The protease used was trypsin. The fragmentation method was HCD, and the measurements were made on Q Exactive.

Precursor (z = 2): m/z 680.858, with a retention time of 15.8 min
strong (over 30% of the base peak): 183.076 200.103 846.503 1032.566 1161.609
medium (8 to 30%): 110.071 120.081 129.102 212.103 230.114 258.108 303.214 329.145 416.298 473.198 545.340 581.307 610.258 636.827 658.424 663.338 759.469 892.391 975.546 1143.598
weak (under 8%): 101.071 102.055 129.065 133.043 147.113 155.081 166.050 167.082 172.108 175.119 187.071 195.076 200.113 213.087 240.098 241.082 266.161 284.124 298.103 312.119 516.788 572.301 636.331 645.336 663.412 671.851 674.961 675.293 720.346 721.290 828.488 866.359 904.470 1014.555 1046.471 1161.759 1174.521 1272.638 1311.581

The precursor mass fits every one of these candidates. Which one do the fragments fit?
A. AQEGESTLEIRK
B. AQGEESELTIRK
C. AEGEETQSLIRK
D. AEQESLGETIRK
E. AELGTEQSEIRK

Answer: A, AQEGESTLEIRK. b and y ions that find a matching peak: 15 for A, 10 for B, 5 for C, 7 for D and 5 for E.

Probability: 99%
Annotated peaks: 147.113 y1 +K | 303.214 y2 +R | 416.298 y3 +I | 545.340 y4 +E | 658.424 y5 +L | 759.469 y6 +T | 846.503 y7 +S | 975.546 y8 +E | 1032.566 y9 +G | 516.788 y9^2 | 1161.609 y10 +E | 581.307 y10^2 | 645.336 y11^2 +Q | 200.103 b2 +AQ | 329.145 b3 +E | 129.102 y1-H2O | 828.488 y7-H2O | 1014.555 y9-H2O | 1143.598 y10-H2O | 572.301 y10-H2O^2 | 1272.638 y11-NH3 | 636.331 y11-H2O^2 | 636.827 y11-NH3^2 | 183.076 b2-NH3 | 312.119 b3-NH3 | 172.108 a2 | 671.851 precursor-H2O^2 | 187.071 internal EG | 230.114 internal QE-CO | 240.098 internal QE-H2O | 258.108 internal QE | 101.071 imm. Q | 102.055 imm. E